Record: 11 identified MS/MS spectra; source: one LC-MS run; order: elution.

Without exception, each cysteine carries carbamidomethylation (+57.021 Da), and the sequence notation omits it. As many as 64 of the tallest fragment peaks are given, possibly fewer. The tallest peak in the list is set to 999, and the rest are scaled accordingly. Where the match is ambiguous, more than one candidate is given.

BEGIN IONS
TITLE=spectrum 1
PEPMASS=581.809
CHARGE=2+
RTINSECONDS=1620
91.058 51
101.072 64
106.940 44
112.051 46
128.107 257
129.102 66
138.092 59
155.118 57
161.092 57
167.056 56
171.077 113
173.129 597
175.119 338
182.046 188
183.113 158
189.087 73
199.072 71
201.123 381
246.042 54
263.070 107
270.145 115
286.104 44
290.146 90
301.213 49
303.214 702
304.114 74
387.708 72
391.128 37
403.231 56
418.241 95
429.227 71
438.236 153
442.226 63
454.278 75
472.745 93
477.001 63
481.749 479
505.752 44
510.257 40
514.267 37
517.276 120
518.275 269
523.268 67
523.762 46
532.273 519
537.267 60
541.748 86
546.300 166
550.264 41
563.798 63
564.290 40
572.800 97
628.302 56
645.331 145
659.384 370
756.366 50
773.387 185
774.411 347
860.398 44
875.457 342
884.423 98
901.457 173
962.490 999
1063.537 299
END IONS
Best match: VTSTDLQDKR
Match confidence: 0.99
Other possibilities: none found
Modified residues: none
Protein match: TonB-dependent receptor (PBR_1565, D8DU05)
Residues: 150-159
Fragment annotation:
- 962.490: y8
- 303.214: y2
- 173.129: a2
- 532.273: y9²⁺
- 481.749: y8²⁺
- 201.123: b2
- 659.384: y5
- 774.411: y6
- 875.457: y7
- 175.119: y1
- 1063.537: y9
- 546.300: y4
- 183.113: b2-H2O
- 438.236: y7²⁺
- 270.145: b3-H2O
- 171.077: int(TS-H2O)
- 572.800: parent-H2O²⁺
- 418.241: y3
- 472.745: y8-H2O²⁺
- 304.114: int(STD)
- 189.087: int(TS)
- 387.708: y6²⁺
- 429.227: y7-H2O²⁺
- 523.268: y9-H2O²⁺
- 101.072: imm Q
- 161.092: int(TS-CO)
- 523.762: y9-NH3²⁺
- 286.104: int(STD-H2O)
- 860.398: b8
Probable second peptide in the scan: DM(ox)QQQNLDR (2+, m/z 582.26): b2 263.070, y2 290.146, b3 391.128, y3 403.231, y4 517.276, y5 645.331, y6 773.387

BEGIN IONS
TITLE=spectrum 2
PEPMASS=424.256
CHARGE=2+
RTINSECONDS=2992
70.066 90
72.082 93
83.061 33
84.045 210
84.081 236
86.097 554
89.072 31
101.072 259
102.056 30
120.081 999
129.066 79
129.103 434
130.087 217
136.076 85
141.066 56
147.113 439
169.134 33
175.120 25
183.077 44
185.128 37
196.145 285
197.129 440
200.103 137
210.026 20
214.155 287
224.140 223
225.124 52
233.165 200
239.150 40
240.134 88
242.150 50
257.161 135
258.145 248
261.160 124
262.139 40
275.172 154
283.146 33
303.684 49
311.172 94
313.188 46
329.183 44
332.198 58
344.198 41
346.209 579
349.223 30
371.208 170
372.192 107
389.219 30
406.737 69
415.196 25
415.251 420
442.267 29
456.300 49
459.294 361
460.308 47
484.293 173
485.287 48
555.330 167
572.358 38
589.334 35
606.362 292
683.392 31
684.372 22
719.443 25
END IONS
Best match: QLFLAQK
Match confidence: 0.99
Other possibilities: none found
Modified residues: none
Protein match: Putative cytidylate kinase (PBR_2568, D8DYS3)
Residues: 92-98
Fragment annotation:
- 120.081: imm F
- 346.209: y3
- 86.097: imm L/I
- 147.113: y1
- 129.103: y1-H2O
- 415.251: parent-H2O²⁺
- 459.294: y4
- 606.362: y5
- 214.155: a2
- 101.072: a1
- 258.145: y2-NH3
- 84.081: imm K-NH3
- 224.140: b2-H2O
- 130.087: y1-NH3
- 84.045: imm Q-NH3
- 233.165: int(LF-CO)
- 484.293: b4-H2O
- 371.208: b3-H2O
- 555.330: b5-H2O
- 275.172: y2
- 200.103: int(AQ)
- 257.161: y2-H2O
- 261.160: int(LF)
- 372.192: b3-NH3
- 332.198: int(FLA)
- 225.124: b2-NH3
- 242.150: b2
- 303.684: y5²⁺
- 313.188: int(LAQ)
- 329.183: y3-NH3
- 185.128: int(LA)
- 589.334: y5-NH3
- 683.392: b6-H2O
- 389.219: b3
- 442.267: y4-NH3
- 719.443: y6
- 684.372: b6-NH3

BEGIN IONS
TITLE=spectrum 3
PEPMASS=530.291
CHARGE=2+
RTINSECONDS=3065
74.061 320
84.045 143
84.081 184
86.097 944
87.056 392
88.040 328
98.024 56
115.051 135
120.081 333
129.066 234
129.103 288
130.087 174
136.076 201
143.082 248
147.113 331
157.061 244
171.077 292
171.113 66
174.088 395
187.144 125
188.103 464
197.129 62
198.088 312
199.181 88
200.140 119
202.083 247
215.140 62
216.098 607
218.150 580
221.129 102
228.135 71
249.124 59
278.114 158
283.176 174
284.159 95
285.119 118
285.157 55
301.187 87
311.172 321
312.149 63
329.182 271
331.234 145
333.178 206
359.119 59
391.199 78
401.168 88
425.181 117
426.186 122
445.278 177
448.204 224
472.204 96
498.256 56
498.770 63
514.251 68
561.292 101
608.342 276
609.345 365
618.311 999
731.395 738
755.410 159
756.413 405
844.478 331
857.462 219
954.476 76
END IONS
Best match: NTLIGIDDAK
Match confidence: 0.90
Other possibilities: none found
Modified residues: none
Protein match: Uncharacterized protein (PBR_2486, D8DZC6)
Residues: 763-772
Fragment annotation:
- 618.311: y6
- 86.097: imm L/I
- 731.395: y7
- 216.098: b2
- 218.150: y2
- 188.103: a2
- 87.056: a1
- 147.113: y1
- 844.478: y8
- 88.040: imm D
- 311.172: b3-H2O
- 74.061: imm T
- 198.088: b2-H2O
- 129.103: y1-H2O
- 329.182: b3
- 448.204: y4
- 333.178: y3
- 84.081: imm K-NH3
- 130.087: y1-NH3
- 187.144: int(TL-CO)
- 200.140: y2-H2O
- 561.292: y5
- 401.168: int(GIDD)
- 301.187: a3
- 171.113: int(IG)
- 197.129: int(TL-H2O)
- 215.140: int(TL)
Probable second peptide in the scan: NSTFYNLAK (2+, m/z 529.27): b2 202.083, y3 331.234, y4 445.278, y5 608.342, y6 755.410

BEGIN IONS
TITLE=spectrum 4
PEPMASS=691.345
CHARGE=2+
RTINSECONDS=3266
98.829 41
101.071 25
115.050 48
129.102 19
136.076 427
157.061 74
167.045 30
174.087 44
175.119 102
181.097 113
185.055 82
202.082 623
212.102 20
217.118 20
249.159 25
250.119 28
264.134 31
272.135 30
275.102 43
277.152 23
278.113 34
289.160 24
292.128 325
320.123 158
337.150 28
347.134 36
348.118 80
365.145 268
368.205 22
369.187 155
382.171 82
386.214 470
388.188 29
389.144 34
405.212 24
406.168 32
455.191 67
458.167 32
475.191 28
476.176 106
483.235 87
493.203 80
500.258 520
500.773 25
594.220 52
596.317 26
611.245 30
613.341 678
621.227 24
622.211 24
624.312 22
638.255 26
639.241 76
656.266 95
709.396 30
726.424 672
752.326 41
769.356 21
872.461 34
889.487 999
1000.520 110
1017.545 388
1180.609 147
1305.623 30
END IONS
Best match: SNYQYILNPNR
Match confidence: 0.99
Other possibilities: none found
Modified residues: none
Protein match: Putative membrane protein (PBR_0437, D8DUF7)
Residues: 894-904
Fragment annotation:
- 889.487: y7
- 613.341: y5
- 726.424: y6
- 202.082: b2
- 500.258: y4
- 386.214: y3
- 136.076: imm Y
- 1017.545: y8
- 292.128: int(YQ)
- 365.145: b3
- 369.187: y3-NH3
- 1180.609: y9
- 1000.520: y8-NH3
- 476.176: b4-NH3
- 175.119: y1
- 656.266: b5
- 483.235: y4-NH3
- 185.055: b2-NH3
- 493.203: b4
- 348.118: b3-NH3
- 639.241: b5-NH3
- 455.191: int(YQY)
- 174.087: a2
- 752.326: b6-NH3
- 347.134: b3-H2O
- 872.461: y7-NH3
- 278.113: int(NY)
- 406.168: int(NYQ)
- 264.134: int(YQ-CO)
- 272.135: y2-NH3
- 709.396: y6-NH3
- 337.150: a3
- 250.119: int(NY-CO)
- 475.191: b4-H2O
- 638.255: b5-H2O
- 596.317: y5-NH3
- 249.159: int(YI-CO)
- 101.071: imm Q
- 405.212: int(QYI)
- 289.160: y2
- 277.152: int(YI)
- 368.205: y3-H2O
- 769.356: b6
- 212.102: int(NP)

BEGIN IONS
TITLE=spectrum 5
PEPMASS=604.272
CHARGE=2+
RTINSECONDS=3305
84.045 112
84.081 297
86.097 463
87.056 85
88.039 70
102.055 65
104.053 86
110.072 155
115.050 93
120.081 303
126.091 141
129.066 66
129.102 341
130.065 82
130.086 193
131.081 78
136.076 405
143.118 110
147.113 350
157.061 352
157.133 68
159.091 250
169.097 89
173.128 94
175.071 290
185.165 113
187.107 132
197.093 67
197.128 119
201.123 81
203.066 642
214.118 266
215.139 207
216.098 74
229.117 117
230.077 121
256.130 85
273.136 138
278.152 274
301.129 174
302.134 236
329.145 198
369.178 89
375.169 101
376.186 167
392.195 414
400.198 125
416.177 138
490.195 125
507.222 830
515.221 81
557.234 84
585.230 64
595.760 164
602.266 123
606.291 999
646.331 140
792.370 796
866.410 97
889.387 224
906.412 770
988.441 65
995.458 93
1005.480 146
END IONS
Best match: SDVNWVDNMK
Match confidence: 0.99
Other possibilities: none found
Modified residues: none
Protein match: CarboxypepD_reg-like domain-containing protein (PBR_2857, D8DTA4)
Residues: 328-337
Fragment annotation:
- 606.291: y5
- 507.222: y4
- 792.370: y6
- 906.412: y7
- 203.066: b2
- 392.195: y3
- 147.113: y1
- 129.102: y1-H2O
- 84.081: imm K-NH3
- 175.071: a2
- 278.152: y2
- 214.118: int(VN)
- 159.091: imm W
- 302.134: b3
- 889.387: y7-NH3
- 329.145: int(DVN)
- 130.086: y1-NH3
- 301.129: int(NW)
- 595.760: parent-NH3²⁺
- 1005.480: y8
- 273.136: int(NW-CO)
- 416.177: b4
- 490.195: y4-NH3
- 400.198: int(VNW)
- 230.077: int(DN)
- 375.169: y3-NH3
- 104.053: imm M
- 87.056: imm N
- 515.221: int(DVNW)
- 88.039: imm D
- 585.230: b5-NH3

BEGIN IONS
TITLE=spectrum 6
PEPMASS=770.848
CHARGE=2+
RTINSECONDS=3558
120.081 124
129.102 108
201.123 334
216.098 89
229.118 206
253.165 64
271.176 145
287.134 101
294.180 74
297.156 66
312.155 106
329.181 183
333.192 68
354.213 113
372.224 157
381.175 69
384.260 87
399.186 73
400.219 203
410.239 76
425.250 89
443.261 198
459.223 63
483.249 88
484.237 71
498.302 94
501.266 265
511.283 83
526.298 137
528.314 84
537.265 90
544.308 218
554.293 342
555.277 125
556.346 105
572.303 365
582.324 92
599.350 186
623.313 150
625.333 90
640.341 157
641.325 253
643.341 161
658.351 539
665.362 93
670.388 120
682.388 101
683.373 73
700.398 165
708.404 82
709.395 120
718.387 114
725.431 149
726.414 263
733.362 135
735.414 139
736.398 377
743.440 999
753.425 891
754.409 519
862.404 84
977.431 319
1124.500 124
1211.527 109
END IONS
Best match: DLTSFDEANSQWK
Match confidence: 0.90
Other possibilities: none found
Modified residues: none
Protein match: Exo-1,4-beta glucosidase (PBR_0352, D8DY03)
Residues: 724-736
Fragment annotation:
- 201.123: a2
- 977.431: y8
- 229.118: b2
- 733.362: y6
- 1124.500: y9
- 120.081: imm F
- 1211.527: y10
- 129.102: y1-H2O
- 312.155: b3-H2O
- 862.404: y7
- 399.186: b4-H2O
- 333.192: y2

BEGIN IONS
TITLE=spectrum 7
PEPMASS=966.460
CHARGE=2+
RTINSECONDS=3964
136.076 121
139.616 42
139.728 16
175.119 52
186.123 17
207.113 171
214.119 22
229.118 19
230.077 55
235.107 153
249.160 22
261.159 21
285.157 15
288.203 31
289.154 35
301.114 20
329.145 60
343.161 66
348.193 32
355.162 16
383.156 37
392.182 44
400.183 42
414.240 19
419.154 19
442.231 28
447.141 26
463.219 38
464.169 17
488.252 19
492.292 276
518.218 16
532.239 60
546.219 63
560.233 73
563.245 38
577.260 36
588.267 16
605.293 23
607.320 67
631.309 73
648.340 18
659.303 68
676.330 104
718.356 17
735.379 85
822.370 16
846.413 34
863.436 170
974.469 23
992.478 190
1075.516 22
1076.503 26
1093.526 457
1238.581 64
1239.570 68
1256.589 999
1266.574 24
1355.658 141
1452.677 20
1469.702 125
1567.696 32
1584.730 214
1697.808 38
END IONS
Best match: AYIDNVYTEQQDGFLR
Match confidence: 0.99
Other possibilities: none found
Modified residues: none
Protein match: LPS-assembly protein LptD central domain-containing protein (PBR_1820, D8DUR9)
Residues: 165-180
Fragment annotation:
- 1256.589: y10
- 1093.526: y9
- 492.292: y4
- 1584.730: y13
- 992.478: y8
- 207.113: a2
- 863.436: y7
- 235.107: b2
- 1355.658: y11
- 1469.702: y12
- 136.076: imm Y
- 676.330: b6
- 735.379: y6
- 560.233: b5-NH3
- 1239.570: y10-NH3
- 659.303: b6-NH3
- 607.320: y5
- 343.161: int(IDN)
- 1238.581: y10-H2O
- 329.145: int(DNV)
- 230.077: int(DN)
- 175.119: y1
- 392.182: int(YID)
- 463.219: b4
- 1697.808: y14
- 577.260: b5
- 846.413: y7-NH3
- 1567.696: y13-NH3
- 348.193: b3
- 288.203: y2
- 442.231: int(IDNV)
- 1076.503: y9-NH3
- 974.469: y8-H2O
- 1075.516: y9-H2O
- 214.119: int(NV)
- 261.159: int(FL)
- 301.114: int(QDG)
- 1452.677: y12-NH3
- 229.118: int(ID)
- 186.123: int(NV-CO)
- 718.356: y6-NH3
- 822.370: b7-NH3

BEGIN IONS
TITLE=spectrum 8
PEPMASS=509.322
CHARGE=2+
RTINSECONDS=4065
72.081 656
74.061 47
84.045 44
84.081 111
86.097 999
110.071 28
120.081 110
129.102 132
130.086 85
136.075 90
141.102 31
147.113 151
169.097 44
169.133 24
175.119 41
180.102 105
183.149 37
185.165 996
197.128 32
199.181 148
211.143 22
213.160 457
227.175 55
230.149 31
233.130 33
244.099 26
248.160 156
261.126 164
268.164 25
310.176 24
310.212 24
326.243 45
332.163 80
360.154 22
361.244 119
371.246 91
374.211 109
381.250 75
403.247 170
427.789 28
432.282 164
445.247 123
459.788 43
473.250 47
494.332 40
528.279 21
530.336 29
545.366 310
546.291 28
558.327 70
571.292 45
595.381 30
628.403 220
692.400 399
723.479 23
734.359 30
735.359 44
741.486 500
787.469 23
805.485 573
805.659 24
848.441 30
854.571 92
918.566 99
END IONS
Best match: VLLM(ox)LALTK
Match confidence: 0.99
Other possibilities: none found
Modified residues: oxidation on M4
Protein match: Putative L-asparaginase (PBR_1713, D8DV97)
Residues: 328-336
Fragment annotation:
- 86.097: imm L/I
- 185.165: a2
- 72.081: imm V
- 805.485: y7
- 741.486: y7-CH4SO
- 213.160: b2
- 692.400: y6
- 545.366: y5
- 628.403: y6-CH4SO
- 403.247: y7²⁺
- 261.126: int(LM(ox))
- 432.282: y4
- 248.160: y2
- 147.113: y1
- 199.181: int(LL-CO)
- 129.102: y1-H2O
- 445.247: int(LM(ox)LA)
- 361.244: y3
- 84.081: imm K-NH3
- 374.211: int(LLM(ox))
- 918.566: y8
- 854.571: y8-CH4SO
- 371.246: y7-CH4SO²⁺
- 130.086: y1-NH3
- 332.163: int(M(ox)LA)
- 227.175: int(LL)
- 74.061: imm T
- 326.243: b3
- 459.788: y8²⁺
- 233.130: int(LM(ox)-CO)
- 230.149: y2-H2O
- 427.789: y8-CH4SO²⁺
- 787.469: y7-H2O

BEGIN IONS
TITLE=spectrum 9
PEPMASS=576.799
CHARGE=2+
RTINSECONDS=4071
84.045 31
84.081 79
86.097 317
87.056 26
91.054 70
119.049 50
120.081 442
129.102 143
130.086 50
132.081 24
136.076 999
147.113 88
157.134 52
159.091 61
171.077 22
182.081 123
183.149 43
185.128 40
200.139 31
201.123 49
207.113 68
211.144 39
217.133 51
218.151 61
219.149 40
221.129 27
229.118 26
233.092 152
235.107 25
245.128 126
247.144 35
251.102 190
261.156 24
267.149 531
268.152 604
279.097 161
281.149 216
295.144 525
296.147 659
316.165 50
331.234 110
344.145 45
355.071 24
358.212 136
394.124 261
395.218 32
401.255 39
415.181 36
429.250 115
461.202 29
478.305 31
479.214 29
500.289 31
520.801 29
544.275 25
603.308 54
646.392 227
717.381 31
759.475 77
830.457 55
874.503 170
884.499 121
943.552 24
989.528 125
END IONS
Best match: YDDLAPFLAK
Match confidence: 0.99
Other possibilities: none found
Modified residues: none
Protein match: GldN family protein (gldN, D8DU40)
Residues: 204-213
Fragment annotation:
- 136.076: imm Y
- 120.081: imm F
- 86.097: imm L/I
- 394.124: b3
- 646.392: y6
- 251.102: a2
- 874.503: y8
- 279.097: b2
- 129.102: y1-H2O
- 358.212: int(PFL)
- 245.128: int(PF)
- 989.528: y9
- 429.250: int(LAPF)
- 331.234: y3
- 147.113: y1
- 84.081: imm K-NH3
- 759.475: y7
- 218.151: y2
- 157.134: int(LA-CO)
- 217.133: int(PF-CO)
- 316.165: int(APF)
- 130.086: y1-NH3
- 201.123: y2-NH3
- 344.145: int(DDL)
- 185.128: int(LA)
- 415.181: int(DDLA)
- 200.139: y2-H2O
- 478.305: y4
- 229.118: int(DL)

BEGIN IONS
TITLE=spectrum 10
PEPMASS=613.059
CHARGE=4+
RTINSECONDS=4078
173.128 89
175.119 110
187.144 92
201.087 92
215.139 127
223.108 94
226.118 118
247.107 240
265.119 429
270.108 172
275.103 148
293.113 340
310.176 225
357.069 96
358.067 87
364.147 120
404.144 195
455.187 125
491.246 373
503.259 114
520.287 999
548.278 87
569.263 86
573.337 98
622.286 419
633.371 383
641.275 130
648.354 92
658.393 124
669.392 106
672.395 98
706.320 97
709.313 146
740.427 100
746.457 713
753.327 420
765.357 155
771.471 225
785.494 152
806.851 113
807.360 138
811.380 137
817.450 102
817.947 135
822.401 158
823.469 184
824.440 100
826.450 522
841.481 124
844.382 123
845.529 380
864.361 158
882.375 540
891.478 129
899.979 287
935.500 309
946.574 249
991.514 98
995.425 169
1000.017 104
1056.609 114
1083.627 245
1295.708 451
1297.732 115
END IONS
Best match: GTEYEAFGGNKPDHTVILPFTR
Match confidence: 0.99
Other possibilities: none found
Modified residues: none
Protein match: Alpha-glucosidase (susB, D8DXY7)
Residues: 515-536
Fragment annotation:
- 520.287: y4
- 746.457: y6
- 826.450: y15²⁺
- 1295.708: y11
- 265.119: int(EY-CO)
- 633.371: y5
- 845.529: y7
- 293.113: int(EY)
- 935.500: y17²⁺
- 899.979: y16²⁺
- 946.574: y8
- 1083.627: y9
- 270.108: b3-H2O
- 275.103: int(EY-H2O)
- 817.947: y15-NH3²⁺
- 891.478: y16-NH3²⁺
- 364.147: int(YEA)
- 503.259: y4-NH3
- 175.119: y1
- 1000.017: y18²⁺
- 817.450: y15-H2O²⁺
- 991.514: y18-NH3²⁺
- 201.087: int(EA)
- 648.354: y11²⁺

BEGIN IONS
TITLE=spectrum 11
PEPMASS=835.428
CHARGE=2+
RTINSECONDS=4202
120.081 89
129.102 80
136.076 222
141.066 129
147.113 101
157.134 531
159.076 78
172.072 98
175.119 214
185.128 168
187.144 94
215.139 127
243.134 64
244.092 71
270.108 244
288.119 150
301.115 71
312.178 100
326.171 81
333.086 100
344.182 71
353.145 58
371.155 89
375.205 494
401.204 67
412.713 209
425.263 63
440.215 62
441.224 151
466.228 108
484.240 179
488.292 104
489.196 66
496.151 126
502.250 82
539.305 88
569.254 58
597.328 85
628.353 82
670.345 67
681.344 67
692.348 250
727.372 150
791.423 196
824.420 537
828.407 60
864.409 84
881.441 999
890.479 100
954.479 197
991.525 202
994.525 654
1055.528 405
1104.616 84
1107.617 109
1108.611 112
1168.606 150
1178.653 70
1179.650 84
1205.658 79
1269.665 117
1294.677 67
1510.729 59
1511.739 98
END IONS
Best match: GTELTITYVGM(ox)IPMK
Match confidence: 0.99
Other possibilities: none found
Modified residues: oxidation on M11
Protein match: Outer membrane protein (PBR_0332, D8DXY3)
Residues: 72-86
Fragment annotation:
- 375.205: y3
- 1055.528: y9
- 692.348: y6
- 270.108: b3-H2O
- 136.076: imm Y
- 991.525: y9-CH4SO
- 954.479: y8
- 791.423: y7
- 484.240: b5-H2O
- 1168.606: y10
- 288.119: b3
- 141.066: b2-H2O
- 1269.665: y11
- 488.292: y4
- 147.113: y1
- 890.479: y8-CH4SO
- 597.328: b6-H2O
- 1104.616: y10-CH4SO
- 628.353: y6-CH4SO
- 502.250: b5
- 326.171: int(TEL-H2O)
- 129.102: y1-H2O
- 1205.658: y11-CH4SO
- 159.076: b2
- 344.182: int(TEL)
- 401.204: b4

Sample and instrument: Sample: Segatella baroniae B14. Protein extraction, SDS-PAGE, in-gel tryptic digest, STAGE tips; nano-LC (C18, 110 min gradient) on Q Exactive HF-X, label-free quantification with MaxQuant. Sample conditions: strain: B14; material: cells; medium: M2-B. Protein cleavage by trypsin. Dissociation method: HCD.